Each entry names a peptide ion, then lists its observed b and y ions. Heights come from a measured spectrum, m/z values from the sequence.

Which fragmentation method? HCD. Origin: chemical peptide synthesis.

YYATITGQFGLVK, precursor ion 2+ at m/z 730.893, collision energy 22
    147.113		8 y1
    246.181		7 y2
    327.134		53 b2
    359.265		3 y3
    398.171		28 b3
    416.287		5 y4
    481.787		2 y9++
    499.219		20 b4
    563.355		8 y5
    567.830		7 y11++
    612.303		13 b5
    649.361		4 y12++
    691.414		4 y6
    713.350		7 b6
    748.435		43 y7
    849.483		100 y8
    898.430		2 b8
    962.567		34 y9
    1045.499		2 b9
    1063.615		41 y10
    1134.652		68 y11
    1215.604		2 b11
    1297.715		4 y12
    1314.673		3 b12

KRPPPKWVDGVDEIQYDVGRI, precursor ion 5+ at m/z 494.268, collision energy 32
    132.102		34 y1
    222.650		2 y4++
    285.203		28 b2
    288.203		3 y2
    345.224		46 y3
    361.695		4 y6++
    444.293		67 y4
    459.254		21 b12+++
    495.306		17 b8++
    502.268		7 b13+++
    552.819		11 b9++
    559.320		77 y5
    576.362		5 b5
    581.330		20 b10++
    630.864		26 b11++
    688.378		79 b12++
    704.457		7 b6
    722.383		74 y6
    752.899		100 b13++
    809.441		14 b14++
    850.442		10 y7

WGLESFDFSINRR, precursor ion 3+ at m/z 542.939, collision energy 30
    175.119		3 y1
    244.108		11 b2
    357.192		2 b3
    396.727		31 y6++
    454.241		6 y7++
    527.775		13 y8++
    571.291		43 y9++
    635.812		41 y10++
    692.354		34 y11++
    720.865		100 y12++

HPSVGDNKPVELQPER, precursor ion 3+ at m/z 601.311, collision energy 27
    175.119		11 y1
    235.119		83 b2
    322.151		2 b3
    401.214		24 y3
    418.206		4 b8++
    421.219		4 b4
    466.733		6 b9++
    478.241		4 b5
    484.264		89 y8++
    516.267		9 b10++
    529.273		16 y4
    548.311		4 y9++
    580.788		6 b11++
    593.268		26 b6
    605.333		40 y10++
    637.330		4 b12++
    642.357		25 y5
    662.846		1 y11++
    691.357		15 y12++
    701.360		5 b13++
    707.311		13 b7
    740.891		18 y13++
    771.400		38 y6
    784.407		90 y14++
    814.407		2 b15++
    832.934		97 y15++
    835.406		20 b8
    870.468		18 y7
    967.521		100 y8
    1209.659		2 y10